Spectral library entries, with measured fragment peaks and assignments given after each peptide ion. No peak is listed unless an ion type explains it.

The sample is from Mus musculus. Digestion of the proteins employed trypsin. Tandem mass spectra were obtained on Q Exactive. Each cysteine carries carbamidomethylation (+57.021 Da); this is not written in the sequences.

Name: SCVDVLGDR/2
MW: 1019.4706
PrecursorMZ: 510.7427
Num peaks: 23
112.09 9 Imm-R-NH3
133.04 12 Imm-C(cam)
158.09 18 y(1)-NH3
175.12 84 y(1)
187.11 10 VD-CO internal
215.10 19 VD internal
220.07 36 a(2)
232.11 27 CV-CO internal
248.07 100 b(2)
260.11 5 CV internal
273.12 7 y(2)-NH3
286.14 5 LGD internal
314.17 14 VDV internal
330.14 21 y(3)-NH3
347.17 33 y(3)
375.13 6 CVD internal
443.22 14 y(4)-NH3
460.25 44 y(4)
462.17 5 b(4)
559.32 83 y(5)
657.32 6 y(6)-NH3
674.35 98 y(6)
773.41 87 y(7)
Assignment confidence: near certain, 99%

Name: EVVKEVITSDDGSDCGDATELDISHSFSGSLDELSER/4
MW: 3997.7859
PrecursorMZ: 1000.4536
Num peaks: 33
110.07 51 Imm-H
133.04 51 Imm-C(cam)
175.12 59 y(1)
201.12 100 a(2)
203.07 31 SD internal
225.10 37 SH internal
228.17 39 VK internal
229.12 97 b(2)
333.09 49 DCG internal
357.21 39 VKE internal
375.11 27 SDDG internal
391.19 31 y(3)
456.28 28 b(4)
470.30 44 KEVI internal
504.28 40 y(4)
567.31 46 b(5)-H2O
585.32 50 b(5)
633.32 85 y(5)
666.38 40 b(6)-H2O
684.39 83 b(6)
748.35 28 y(6)
779.46 51 b(7)-H2O
797.48 62 b(7)
946.45 39 y(17)++
1005.48 43 y(9)
1061.50 42 y(19)++
1092.52 70 y(10)
1097.02 54 y(20)++
1183.04 61 y(22)++
1239.58 60 y(11)
1326.61 91 y(12)
1463.67 44 y(13)
1550.71 66 y(14)
Assignment confidence: near certain, 99%

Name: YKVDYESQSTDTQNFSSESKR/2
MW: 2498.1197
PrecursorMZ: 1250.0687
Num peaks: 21
136.08 75 Imm-Y
175.12 100 y(1)
292.17 75 b(2)
293.11 26 YE internal
373.22 15 b(3)-H2O
378.17 25 VDY internal
390.24 46 y(3)
391.23 36 b(3)
506.26 45 b(4)
606.32 23 y(5)
693.35 45 y(6)
840.42 39 y(7)
954.46 47 y(8)
1082.51 26 y(9)
1183.58 68 y(10)
1241.55 28 precursor-NH3++
1298.58 43 y(11)
1399.64 39 y(12)
1486.68 42 y(13)
1487.68 45 y(13) 13C
1701.78 47 y(15)
Assignment confidence: near certain, 99%

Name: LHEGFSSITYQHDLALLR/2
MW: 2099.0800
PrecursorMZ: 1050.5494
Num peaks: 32
110.07 55 Imm-H
120.08 9 Imm-F
175.12 23 y(1)
223.15 26 a(2)
239.11 8 HE-CO internal
249.10 5 HE-H2O internal
251.15 100 b(2)
267.11 15 HE internal
288.20 7 y(2)
362.18 7 b(3)-H2O
380.19 39 b(3)
401.29 5 y(3)
437.21 9 b(4)
471.20 6 HEGF internal
472.32 5 y(4)
556.29 9 a(5)
584.28 9 b(5)
585.41 38 y(5)
671.31 5 b(6)
700.43 7 y(6)
740.33 5 b(7)-H2O
758.35 6 b(7)
837.49 13 y(7)
965.55 10 y(8)
1128.62 11 y(9)
1229.66 26 y(10)
1342.74 7 y(11)
1429.78 11 y(12)
1516.82 15 y(13)
1663.88 5 y(14)
1720.90 16 y(15)
1849.94 14 y(16)
Assignment confidence: near certain, 99%

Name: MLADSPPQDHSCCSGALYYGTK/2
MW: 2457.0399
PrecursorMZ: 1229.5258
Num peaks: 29
104.05 21 Imm-M
110.07 11 Imm-H
129.10 41 y(1)-H2O
130.09 21 y(1)-NH3
136.08 58 Imm-Y
147.11 46 y(1)
157.10 19 SP-CO internal
185.09 17 SP internal
217.14 93 a(2)
230.15 15 y(2)-H2O
245.13 48 b(2)
248.16 42 y(2)
274.10 19 ADS internal
287.17 15 y(3)-H2O
305.18 99 y(3)
316.17 17 b(3)
323.17 13 PPQ internal
438.20 55 PPQD internal
468.24 100 y(4)
631.31 57 y(5)
744.39 23 y(6)
922.38 16 y(16)++
961.91 11 y(17)-H2O++
970.92 55 y(17)++
1014.43 14 y(18)++
1221.02 14 precursor-NH3++
1366.57 14 y(12)
1503.62 12 y(13)
1504.63 13 y(13) 13C
Assignment confidence: near certain, 99%

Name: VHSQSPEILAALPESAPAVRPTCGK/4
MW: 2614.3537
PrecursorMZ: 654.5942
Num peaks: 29
110.07 15 Imm-H
129.10 12 y(1)-H2O
147.11 10 y(1)
157.13 9 LA-CO internal
185.13 12 LA internal
199.11 52 PT internal
227.10 60 PE internal
237.13 20 b(2)
256.16 9 LAA internal
296.12 14 SPE-H2O internal
314.13 41 SPE internal
383.18 12 b(7)++
385.17 15 PESA internal
439.72 23 b(8)++
457.23 14 y(13)+++
493.27 36 y(9)++
496.26 21 b(9)++
531.78 17 b(10)++
539.26 20 b(5)
572.30 10 y(11)++
685.35 57 y(13)++
765.35 51 b(7)
878.44 59 b(8)
985.52 100 y(9)
991.52 11 b(9)
1056.56 14 y(10)
1133.59 18 b(11)
1143.59 40 y(11)
1272.63 13 y(12)
Assignment confidence: near certain, 99%